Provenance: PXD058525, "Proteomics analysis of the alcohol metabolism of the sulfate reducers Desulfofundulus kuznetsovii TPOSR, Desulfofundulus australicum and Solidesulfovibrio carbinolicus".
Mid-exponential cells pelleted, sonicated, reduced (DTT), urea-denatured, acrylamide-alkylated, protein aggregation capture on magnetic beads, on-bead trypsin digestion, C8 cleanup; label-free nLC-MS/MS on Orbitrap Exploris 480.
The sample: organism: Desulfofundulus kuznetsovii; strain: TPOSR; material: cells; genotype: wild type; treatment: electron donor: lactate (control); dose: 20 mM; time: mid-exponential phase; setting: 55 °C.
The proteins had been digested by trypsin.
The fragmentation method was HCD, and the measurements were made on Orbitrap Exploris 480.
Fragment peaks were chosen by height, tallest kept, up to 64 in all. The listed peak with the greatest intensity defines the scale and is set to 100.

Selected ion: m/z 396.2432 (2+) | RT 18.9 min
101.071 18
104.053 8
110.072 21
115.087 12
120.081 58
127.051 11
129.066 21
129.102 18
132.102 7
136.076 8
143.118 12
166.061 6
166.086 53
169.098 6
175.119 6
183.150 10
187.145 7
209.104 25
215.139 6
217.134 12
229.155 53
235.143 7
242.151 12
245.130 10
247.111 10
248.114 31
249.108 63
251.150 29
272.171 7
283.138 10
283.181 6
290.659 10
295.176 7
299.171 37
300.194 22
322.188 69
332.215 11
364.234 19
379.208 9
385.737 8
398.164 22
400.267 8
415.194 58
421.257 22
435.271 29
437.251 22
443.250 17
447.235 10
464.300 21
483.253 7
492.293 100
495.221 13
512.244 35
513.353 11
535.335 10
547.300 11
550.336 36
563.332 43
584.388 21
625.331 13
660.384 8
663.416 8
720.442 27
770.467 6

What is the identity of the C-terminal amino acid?
L/I (leucine or isoleucine).

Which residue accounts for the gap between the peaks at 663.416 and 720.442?
Between the peaks lies a gap of 57.026, matching glycine (G), for which the residue mass is 57.021.

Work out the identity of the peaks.
101.071  a2
110.072  immonium H
129.066  b2
132.102  y1
229.155  y2
242.151  b3
300.194  y3
322.188  internal IHA
332.215  y6^2
364.234  internal IIH
421.257  internal GIIH
435.271  internal IIHA
437.251  y4
464.300  a5
492.293  b5
535.335  a6
550.336  y5
563.332  b6
660.384  b7
663.416  y6
720.442  y7

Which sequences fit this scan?
AGIIHAPI
Est. probability: 99%

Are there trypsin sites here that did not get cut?
No.

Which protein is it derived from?
Large ribosomal subunit protein uL1 (rplA, A0A1M4YWF2, Desulfofundulus australicus), residues 169 to 176; number of other genes with the same peptide: 2.

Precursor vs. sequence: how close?
That is an error of +2.2 ppm, since the calculated m/z is 396.2423.